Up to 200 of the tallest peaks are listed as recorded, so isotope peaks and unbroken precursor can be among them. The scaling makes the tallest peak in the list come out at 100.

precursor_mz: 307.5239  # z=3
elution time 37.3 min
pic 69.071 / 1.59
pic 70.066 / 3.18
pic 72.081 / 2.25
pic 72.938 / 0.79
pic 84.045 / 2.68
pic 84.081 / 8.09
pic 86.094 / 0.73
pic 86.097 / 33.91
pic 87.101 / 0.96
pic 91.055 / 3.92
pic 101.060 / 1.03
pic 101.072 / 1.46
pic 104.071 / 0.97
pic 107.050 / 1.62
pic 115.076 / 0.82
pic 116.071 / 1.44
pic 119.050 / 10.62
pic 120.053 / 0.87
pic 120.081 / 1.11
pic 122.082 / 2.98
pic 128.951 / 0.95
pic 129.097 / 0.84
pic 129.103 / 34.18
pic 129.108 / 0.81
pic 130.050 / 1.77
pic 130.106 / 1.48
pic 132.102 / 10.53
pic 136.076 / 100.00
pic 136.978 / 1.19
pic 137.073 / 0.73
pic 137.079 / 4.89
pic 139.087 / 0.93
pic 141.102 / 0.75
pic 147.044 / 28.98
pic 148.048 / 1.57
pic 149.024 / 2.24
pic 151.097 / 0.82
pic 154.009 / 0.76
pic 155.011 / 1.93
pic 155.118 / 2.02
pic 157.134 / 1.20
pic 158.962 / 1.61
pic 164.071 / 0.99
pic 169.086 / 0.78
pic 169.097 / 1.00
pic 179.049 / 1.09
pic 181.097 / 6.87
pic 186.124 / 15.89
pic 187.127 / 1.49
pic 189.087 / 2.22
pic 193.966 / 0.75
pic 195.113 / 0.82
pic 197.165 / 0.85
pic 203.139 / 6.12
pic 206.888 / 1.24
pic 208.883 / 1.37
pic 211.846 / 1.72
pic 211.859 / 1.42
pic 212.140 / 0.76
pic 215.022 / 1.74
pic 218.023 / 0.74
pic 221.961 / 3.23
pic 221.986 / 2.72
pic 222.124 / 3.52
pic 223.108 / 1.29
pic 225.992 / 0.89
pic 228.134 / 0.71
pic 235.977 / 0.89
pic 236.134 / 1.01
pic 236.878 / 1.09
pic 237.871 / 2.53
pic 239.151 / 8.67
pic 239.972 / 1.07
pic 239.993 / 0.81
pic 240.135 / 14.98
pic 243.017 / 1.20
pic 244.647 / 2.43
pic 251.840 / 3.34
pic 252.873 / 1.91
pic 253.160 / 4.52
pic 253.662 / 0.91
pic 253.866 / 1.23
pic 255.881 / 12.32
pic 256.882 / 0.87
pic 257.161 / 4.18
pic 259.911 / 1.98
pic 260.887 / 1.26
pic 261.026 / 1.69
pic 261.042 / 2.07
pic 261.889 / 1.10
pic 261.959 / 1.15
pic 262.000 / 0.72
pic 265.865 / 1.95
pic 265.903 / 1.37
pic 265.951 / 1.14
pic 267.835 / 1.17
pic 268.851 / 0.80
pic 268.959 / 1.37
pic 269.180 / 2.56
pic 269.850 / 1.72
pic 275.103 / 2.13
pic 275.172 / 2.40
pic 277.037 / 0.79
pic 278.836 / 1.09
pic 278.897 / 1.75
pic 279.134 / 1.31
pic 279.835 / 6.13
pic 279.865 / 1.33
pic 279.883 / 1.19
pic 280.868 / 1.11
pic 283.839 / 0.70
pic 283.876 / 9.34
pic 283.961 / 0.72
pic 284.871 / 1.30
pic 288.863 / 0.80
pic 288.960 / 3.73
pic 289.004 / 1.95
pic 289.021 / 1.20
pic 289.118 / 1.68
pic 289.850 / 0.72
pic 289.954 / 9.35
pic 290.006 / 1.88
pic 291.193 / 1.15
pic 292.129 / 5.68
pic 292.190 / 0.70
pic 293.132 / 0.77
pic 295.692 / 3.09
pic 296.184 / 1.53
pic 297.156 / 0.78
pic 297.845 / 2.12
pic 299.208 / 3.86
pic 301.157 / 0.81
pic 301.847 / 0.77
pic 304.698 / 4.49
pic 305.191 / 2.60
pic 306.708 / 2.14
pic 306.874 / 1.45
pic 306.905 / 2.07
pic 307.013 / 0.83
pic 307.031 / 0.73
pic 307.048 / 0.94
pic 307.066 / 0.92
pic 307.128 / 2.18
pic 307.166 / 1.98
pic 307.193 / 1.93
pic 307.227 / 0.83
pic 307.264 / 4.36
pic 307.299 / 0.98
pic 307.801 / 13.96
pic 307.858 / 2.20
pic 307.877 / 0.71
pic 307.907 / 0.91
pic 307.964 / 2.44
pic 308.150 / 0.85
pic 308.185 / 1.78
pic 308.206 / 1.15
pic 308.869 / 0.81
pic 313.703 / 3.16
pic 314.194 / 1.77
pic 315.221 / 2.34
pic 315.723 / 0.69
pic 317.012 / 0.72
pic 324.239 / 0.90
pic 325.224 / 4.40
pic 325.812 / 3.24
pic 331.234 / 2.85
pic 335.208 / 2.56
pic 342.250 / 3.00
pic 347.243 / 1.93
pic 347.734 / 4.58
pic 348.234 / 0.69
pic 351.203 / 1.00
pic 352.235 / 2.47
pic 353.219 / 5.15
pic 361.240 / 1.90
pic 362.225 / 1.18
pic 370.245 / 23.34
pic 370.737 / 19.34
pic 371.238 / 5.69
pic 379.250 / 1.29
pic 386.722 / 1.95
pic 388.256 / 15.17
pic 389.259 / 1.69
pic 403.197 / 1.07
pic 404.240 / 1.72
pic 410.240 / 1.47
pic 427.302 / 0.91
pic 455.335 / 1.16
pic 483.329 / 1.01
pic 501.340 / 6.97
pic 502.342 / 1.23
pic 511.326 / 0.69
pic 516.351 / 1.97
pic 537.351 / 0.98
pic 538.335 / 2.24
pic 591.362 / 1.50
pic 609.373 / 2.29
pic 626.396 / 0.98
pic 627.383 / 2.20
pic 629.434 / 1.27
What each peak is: y1 +L 132.102, y2 +A 203.139, y3 +K 331.234, y4 +G 388.256, y5 +I 501.340, y6 +K 629.434, y6 2+ 315.221, y7 2+ +Q 379.250, b2 +YQ 292.129, y4-H2O 370.245, y7-NH3 2+ 370.737, b2-NH3 275.103, b3-NH3 403.197, b6-NH3 2+ 351.203, b7-NH3 2+ 386.722, precursor-NH3 3+ 301.847, GKA internal 257.161, KIG internal 299.208, KIGK internal 427.302, immonium Q-NH3 84.045, immonium K-NH3 84.081, immonium L/I 86.097, immonium Q 101.072, immonium Y 136.076, immonium L/I isotope 87.101, immonium Y isotope 137.079, b2 isotope 293.132, y6 2+ isotope 315.723, y7-NH3 2+ isotope 371.238, y4 isotope 389.259, y5 isotope 502.342
Assignment: YQKIGKAL
Estimated confidence: confident, 99%
Next best: none
Modified residues: none
Elemental formula: C43H73N11O11
Calculated mass: 919.5491 Da
Explained intensity: 39%
Backbone bonds with an ion: 7 of 7
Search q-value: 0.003
Protein match: Sorting nexin-9 (SNX9, Q9Y5X1)
Measured neutral mass: 919.550 Da
Residues whose order the peaks leave open: none

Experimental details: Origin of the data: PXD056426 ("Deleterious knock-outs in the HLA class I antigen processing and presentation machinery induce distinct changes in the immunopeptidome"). The sample was prepared from Homo sapiens. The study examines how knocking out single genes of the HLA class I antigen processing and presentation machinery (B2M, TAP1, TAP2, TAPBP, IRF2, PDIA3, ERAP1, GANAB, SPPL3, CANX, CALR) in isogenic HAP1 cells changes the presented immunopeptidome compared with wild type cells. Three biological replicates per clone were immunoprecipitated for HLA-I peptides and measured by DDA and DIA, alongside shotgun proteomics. Sample details: strain: HAP1; material: cultured cells; extract: HLA class I immunopeptides (W6/32 immunoprecipitation). No protease step here; the peptides were measured undigested. These are HCD spectra acquired on Q Exactive HF.